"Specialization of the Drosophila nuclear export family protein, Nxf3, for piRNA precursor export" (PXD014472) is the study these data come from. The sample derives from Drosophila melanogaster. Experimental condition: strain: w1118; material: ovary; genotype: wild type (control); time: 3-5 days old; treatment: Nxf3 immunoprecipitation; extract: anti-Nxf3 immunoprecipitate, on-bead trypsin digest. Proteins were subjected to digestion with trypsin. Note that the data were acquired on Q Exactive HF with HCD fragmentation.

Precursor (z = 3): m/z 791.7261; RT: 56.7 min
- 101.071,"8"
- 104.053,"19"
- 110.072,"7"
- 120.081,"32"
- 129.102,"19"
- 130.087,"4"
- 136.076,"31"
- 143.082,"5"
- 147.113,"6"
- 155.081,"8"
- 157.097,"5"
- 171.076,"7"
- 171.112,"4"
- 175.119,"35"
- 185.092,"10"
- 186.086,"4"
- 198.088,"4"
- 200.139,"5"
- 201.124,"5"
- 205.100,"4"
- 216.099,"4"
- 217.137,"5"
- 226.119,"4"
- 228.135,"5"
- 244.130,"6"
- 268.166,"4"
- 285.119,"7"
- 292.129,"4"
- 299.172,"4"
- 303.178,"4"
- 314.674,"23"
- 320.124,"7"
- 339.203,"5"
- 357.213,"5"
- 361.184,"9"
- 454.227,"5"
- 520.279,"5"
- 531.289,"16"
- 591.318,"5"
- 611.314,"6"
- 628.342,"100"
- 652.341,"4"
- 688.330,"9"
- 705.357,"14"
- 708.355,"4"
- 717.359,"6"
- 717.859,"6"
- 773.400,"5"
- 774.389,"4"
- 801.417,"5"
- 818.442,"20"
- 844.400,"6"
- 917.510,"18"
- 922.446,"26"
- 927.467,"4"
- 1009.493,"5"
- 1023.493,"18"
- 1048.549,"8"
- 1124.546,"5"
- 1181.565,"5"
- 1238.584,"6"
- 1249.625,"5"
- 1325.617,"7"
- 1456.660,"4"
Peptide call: KDLYANIVMSGGTTMYPGIADR
Match confidence: 99%
Elemental formula: C103H165N27O33S2 | Precursor mass error: +2.5 ppm | Explained intensity: 75% | Stretches of unproven order: K1-D2, M15-Y16, G18-I19, A20-D21
Peaks accounted for: 628.342 = y6+; 175.119 = y1+; 136.076 = imm(Y); 922.446 = y8+; 314.674 = y6++; 818.442 = b7+; 104.053 = imm(M); 917.510 = b8+; 1023.493 = y9+; 531.289 = y5+; 705.357 = b6+; 361.184 = y3+; 688.330 = b6-NH3+; 1048.549 = b9+; 155.081 = int PG; 1325.617 = y13+; 1238.584 = y12+; 611.314 = y6-NH3+; 717.859 = b14-H2O++ M+1; 244.130 = b2+; 717.359 = b14-H2O++; 591.318 = b5+; 520.279 = b4+; 1181.565 = y11+; 200.139 = int NI-CO; 339.203 = b3-H2O+; 228.135 = int NI; 773.400 = y7-H2O+; 801.417 = b7-NH3+; 1124.546 = y10+; 357.213 = b3+; 454.227 = int PGIAD; 1249.625 = b12+; 268.166 = int PGI; 1456.660 = y14+; 198.088 = int GGT-H2O; 171.112 = int GI; 186.086 = int AN; 216.099 = int GGT; 299.172 = int ANI; 226.119 = b2-H2O+